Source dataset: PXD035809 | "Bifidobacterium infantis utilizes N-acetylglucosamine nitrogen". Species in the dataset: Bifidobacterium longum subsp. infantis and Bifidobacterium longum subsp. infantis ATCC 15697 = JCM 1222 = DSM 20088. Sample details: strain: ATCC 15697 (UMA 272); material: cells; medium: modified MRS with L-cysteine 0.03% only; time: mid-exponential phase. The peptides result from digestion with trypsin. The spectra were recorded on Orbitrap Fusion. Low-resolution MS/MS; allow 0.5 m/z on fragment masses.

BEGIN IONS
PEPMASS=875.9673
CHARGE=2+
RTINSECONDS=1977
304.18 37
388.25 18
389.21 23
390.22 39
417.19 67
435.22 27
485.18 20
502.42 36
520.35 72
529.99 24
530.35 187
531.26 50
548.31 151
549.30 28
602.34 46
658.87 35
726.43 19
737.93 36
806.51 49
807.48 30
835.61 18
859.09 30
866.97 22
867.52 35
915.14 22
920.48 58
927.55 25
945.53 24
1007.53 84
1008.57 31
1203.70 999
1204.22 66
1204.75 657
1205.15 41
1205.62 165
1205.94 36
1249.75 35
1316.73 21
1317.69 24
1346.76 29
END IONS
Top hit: LYGTIPVSNPASYLGAK [probable]
Modified residues: none
Precursor mass error: -5.8 ppm
Protein match: Extracellular solute-binding protein, family 5 (Blon_2419, B7GP78)
Taxon: Bifidobacterium longum
Observed mass: 1749.920 Da
Order not shown by the fragments: L1-Y2, G3-T4, P6-V7, P10-Y13, L14-K17
Fragment annotation: 388.25 is y4, 806.51 is y8, 920.48 is y9, 1007.53 is y10, 1203.70 is y12, 602.34 is y12++, 1316.73 is y13, 658.87 is y13++, 737.93 is y15++, 435.22 is b4, 548.31 is b5, 945.53 is b9, 417.19 is b4-H2O, 530.35 is b5-H2O, 726.43 is b7-H2O, 927.55 is b9-H2O, 1346.76 is b13-NH3, 520.35 is a5, 866.97 is p-H2O++, 549.30 is b5 iso1, 807.48 is y8 iso1, 1008.57 is y10 iso1